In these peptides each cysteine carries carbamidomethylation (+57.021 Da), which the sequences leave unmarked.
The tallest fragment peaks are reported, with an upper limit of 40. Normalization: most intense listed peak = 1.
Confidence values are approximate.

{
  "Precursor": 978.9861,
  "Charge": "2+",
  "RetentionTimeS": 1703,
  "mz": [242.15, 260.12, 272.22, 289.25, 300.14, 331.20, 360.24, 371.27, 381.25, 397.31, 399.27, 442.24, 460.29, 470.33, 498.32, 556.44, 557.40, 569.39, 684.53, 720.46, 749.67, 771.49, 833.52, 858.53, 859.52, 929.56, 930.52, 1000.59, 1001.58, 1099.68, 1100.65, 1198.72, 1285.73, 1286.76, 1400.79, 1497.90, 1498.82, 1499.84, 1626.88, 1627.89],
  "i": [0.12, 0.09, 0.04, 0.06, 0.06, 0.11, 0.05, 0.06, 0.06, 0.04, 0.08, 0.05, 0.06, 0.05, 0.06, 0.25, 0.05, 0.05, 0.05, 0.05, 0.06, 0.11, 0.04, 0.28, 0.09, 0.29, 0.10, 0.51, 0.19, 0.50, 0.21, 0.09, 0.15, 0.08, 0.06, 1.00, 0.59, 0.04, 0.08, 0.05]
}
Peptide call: STAAEPDSVVAASSQPVAGGR, 0.99
Modified residues: none
Calculated mass: 1955.9548 Da
Precursor mass error: +1.4 ppm
Bond coverage: 14 of 20
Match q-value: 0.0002
Measured neutral mass: 1955.958 Da
Fragment annotation: b3-H2O 242.15; b3 260.12; y3-NH3 272.22; y3 289.25; b4 331.20; y4 360.24; b5-H2O 442.24; b5 460.29; y6 556.44; y7 684.53; y16(2+) 749.67; y8 771.49; y9 or b9 858.53; y10 929.56; y10 13C 930.52; y11 1000.59; y11 13C 1001.58; y12 1099.68; y12 13C 1100.65; y13 1198.72; y14 1285.73; y14 13C 1286.76; y15 1400.79; y16 1497.90; y17 1626.88; y17 13C 1627.89

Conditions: Sample conditions: organism: enrichment culture (Acetobacterium wieringae and Comamonas sp.); material: cells; medium: H2/bicarbonate minimal medium; treatment: isoprene; time: 10 days. The proteins underwent trypsin digestion. Peptides were fragmented with HCD and the spectra were recorded on Orbitrap Fusion Lumos. The fragment scans are low resolution (about ±0.5 m/z).